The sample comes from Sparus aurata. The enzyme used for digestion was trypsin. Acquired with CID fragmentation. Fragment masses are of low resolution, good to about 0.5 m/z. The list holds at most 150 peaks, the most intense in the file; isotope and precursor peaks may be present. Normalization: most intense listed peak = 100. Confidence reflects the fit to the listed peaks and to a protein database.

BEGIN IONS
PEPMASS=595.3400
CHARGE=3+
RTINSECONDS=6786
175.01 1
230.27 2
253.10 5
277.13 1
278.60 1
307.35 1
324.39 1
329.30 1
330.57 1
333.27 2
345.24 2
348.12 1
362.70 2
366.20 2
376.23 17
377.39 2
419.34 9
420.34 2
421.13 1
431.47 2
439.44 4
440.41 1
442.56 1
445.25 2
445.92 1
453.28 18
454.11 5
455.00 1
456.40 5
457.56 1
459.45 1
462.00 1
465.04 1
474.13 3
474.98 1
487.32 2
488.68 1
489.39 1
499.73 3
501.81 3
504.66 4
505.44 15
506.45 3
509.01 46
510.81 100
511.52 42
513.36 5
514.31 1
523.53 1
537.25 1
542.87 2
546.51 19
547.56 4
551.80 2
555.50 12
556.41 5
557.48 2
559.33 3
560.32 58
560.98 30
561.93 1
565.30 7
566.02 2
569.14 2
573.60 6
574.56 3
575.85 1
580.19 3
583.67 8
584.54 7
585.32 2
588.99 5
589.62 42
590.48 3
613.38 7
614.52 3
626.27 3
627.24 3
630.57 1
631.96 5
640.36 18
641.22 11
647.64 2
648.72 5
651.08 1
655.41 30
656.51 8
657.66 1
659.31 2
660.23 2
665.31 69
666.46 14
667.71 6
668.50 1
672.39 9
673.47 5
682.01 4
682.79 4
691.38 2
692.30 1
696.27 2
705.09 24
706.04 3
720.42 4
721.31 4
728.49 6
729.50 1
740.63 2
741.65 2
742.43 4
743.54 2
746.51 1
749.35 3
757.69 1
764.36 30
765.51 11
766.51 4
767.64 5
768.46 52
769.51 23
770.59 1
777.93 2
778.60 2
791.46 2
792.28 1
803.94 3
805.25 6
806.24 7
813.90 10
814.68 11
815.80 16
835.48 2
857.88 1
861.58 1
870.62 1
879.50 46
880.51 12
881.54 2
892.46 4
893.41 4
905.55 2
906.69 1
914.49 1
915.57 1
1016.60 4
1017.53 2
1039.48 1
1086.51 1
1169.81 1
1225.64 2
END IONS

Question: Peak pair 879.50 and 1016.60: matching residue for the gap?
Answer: The spacing of 137.10 matches histidine (H), whose residue mass is 137.06.

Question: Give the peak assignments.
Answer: 376.23 y1 +K(tmt) | 505.44 y2 +E | 665.31 y3 +C(cam) | 764.36 y4 +V | 879.50 y5 +D | 1016.60 y6 +H | 509.01 y6^2 | 565.30 y7^2 +L | 728.49 y11^2 | 513.36 b3 +(tmt)-VLA | 655.41 b5 +AA | 768.46 b6 +L | 453.28 b7^2 +H | 510.81 b8^2 +D | 560.32 b9^2 +V | 640.36 b10^2 +C(cam) | 705.09 b11^2 +E | 589.62 parent-H2O^3 | 377.39 y1 iso1 | 506.45 y2 iso1 | 514.31 b3 iso1 | 656.51 b5 iso1 | 666.46 y3 iso1 | 765.51 y4 iso1 | 769.51 b6 iso1 | 880.51 y5 iso1 | 1017.53 y6 iso1

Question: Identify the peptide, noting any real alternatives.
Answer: (tmt)-VLAAALHDVC(cam)EK(tmt)
Probability: 0.99

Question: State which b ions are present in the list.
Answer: b3, b5, b6, b7, b8, b9, b10 and b11.

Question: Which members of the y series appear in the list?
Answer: y1, y2, y3, y4, y5, y6, y7 and y11.

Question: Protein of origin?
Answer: Dynein axonemal heavy chain 7 (DNAH7, A0A671W003), residues 1505 to 1516.